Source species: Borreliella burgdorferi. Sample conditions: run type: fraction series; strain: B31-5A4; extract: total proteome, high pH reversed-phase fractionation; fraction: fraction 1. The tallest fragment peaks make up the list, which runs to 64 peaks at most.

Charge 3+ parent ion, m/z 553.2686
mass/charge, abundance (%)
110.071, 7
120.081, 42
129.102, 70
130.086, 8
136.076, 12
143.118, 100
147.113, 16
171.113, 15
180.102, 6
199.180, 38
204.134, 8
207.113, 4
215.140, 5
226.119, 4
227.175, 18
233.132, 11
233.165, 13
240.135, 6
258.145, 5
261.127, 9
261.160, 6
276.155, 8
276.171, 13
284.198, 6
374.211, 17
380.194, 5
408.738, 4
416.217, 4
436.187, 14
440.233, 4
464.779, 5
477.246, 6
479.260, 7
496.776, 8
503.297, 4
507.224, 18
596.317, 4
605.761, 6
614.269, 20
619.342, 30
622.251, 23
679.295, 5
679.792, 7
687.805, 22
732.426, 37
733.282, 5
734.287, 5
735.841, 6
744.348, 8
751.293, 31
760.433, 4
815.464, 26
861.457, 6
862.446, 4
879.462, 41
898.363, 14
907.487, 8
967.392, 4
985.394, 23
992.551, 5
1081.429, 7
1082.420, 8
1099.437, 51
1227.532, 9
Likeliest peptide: GIIFKNSFEDAC(cam)EK
Match probability: 0.99
Chemical formula: C73H112N18O24S
Calculated monoisotopic mass: 1656.7818 Da
Share of listed intensity explained: 68%
Measured neutral mass: 1656.784 Da
Residues whose order the peaks leave open: G1-I2
Interpreted peaks: 147.113 y1; 276.155 y2; 436.187 y3; 507.224 y4; 622.251 y5; 751.293 y6; 898.363 y7; 985.394 y8; 1099.437 y9; 1227.532 y10; 614.269 y10 2+; 687.805 y11 2+; 744.348 y12 2+; 171.113 b2; 284.198 b3; 760.433 b7; 129.102 y1-H2O; 130.086 y1-NH3; 258.145 y2-H2O; 733.282 y6-H2O; 967.392 y8-H2O; 1081.429 y9-H2O; 1082.420 y9-NH3; 605.761 y10-NH3 2+; 679.295 y11-NH3 2+; 143.118 a2; 199.180 internal-II-CO; 227.175 internal-II; 233.165 internal-IF-CO; 261.160 internal-IF; 276.171 internal-FK; 477.246 internal-FKNS; 503.297 internal-IFKN; 120.081 imm(F); 679.792 y11-NH3 2+ M+1